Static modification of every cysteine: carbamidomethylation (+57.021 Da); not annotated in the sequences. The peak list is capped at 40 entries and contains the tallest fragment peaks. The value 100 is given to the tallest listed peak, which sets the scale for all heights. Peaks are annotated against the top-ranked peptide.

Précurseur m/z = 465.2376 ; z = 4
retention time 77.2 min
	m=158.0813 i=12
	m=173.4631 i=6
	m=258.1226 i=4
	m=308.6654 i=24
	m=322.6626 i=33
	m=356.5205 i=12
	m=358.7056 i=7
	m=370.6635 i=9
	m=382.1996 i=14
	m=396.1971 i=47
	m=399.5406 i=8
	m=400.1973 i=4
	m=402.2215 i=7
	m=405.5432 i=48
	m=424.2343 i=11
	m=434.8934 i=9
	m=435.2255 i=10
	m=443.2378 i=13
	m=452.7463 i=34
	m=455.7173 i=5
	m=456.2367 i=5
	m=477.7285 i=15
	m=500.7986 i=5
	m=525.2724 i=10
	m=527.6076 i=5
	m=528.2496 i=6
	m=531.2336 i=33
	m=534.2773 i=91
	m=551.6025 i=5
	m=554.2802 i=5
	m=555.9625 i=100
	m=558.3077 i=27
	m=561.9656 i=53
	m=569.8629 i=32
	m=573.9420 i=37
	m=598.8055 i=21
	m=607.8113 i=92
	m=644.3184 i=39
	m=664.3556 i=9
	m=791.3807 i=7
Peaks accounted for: y7 2+ 358.7056, y8 2+ +S 402.2215, y9 2+ +T 452.7463, y10 2+ +Y 534.2773, y10 3+ 356.5205, y11 2+ +F 607.8113, y11 3+ 405.5432, y12 2+ +I 664.3556, y12 3+ 443.2378, b4 400.1973, b5 +M 531.2336, b6 +I 644.3184, b6 2+ 322.6626, b7 +F 791.3807, b7 2+ 396.1971, b8 2+ +Y 477.7285, b9 2+ +T 528.2496, y10-H2O 2+ 525.2724, y11-H2O 2+ 598.8055
Peptide: DRGAMIFYTSGTTGRPK (fairly high)
Formula: C80H128N24O25S
Theoretical neutral mass: 1856.9203 Da
Share of listed intensity explained: 58%
Cleavages seen: 7 of 16
Protein match: Malonate--CoA ligase ACSF3, mitochondrial (Acsf3, Q3URE1)
Location: 194-210
Precursor neutral mass: 1856.921 Da

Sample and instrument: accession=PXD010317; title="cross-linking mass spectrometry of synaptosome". The sample was obtained from Mus musculus. Sample conditions: run type: fraction series; strain: C57BL/6; material: hippocampus; extract: synaptosome fraction; treatment: DSSO cross-linking; fraction: SCX fraction 19. Digest: trypsin. Instrument and fragmentation method: LTQ Orbitrap Elite, CID.